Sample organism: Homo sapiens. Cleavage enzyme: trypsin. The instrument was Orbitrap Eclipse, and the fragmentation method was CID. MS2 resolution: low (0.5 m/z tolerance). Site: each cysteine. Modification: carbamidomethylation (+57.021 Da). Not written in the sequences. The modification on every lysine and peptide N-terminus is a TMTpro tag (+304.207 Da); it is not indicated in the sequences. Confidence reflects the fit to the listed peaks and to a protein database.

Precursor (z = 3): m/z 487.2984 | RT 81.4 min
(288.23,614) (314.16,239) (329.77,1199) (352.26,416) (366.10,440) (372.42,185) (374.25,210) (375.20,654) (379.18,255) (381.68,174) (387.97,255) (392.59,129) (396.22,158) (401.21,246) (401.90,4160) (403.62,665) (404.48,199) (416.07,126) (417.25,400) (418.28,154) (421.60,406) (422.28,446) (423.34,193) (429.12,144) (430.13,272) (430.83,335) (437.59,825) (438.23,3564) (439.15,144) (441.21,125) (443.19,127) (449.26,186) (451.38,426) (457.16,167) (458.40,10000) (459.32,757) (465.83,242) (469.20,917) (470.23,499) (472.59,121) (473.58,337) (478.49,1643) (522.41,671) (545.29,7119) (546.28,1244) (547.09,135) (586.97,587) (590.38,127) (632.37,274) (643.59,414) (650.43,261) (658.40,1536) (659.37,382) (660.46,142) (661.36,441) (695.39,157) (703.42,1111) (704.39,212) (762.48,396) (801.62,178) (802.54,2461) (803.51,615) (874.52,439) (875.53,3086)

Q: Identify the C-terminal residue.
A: R, that is, arginine.

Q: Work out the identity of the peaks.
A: y2 (288.23) | y3 (417.25) | y5 (545.29) | y6 (658.40) | y6++ (329.77) | b3 (632.37) | b4 (703.42) | b5 (802.54) | b5++ (401.90) | b6++ (458.40) | b9++ (586.97) | y5 isotope (546.28) | y6 isotope (659.37) | b4 isotope (704.39) | b5 isotope (803.51)

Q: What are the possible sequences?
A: LVDAVLGAEIR
Confidence: 99%
Competing matches: n/a

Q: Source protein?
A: Protein deacetylase HDAC6 (HDAC6, Q9UBN7), residues 194 to 204.

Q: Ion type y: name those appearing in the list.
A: y2, y3, y5 and y6.

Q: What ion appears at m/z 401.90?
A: m/z 401.90 is identified as b5++, representing the first 5 residues (LVDAV), charge 2+.

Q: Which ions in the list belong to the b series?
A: b3, b4, b5, b6 and b9.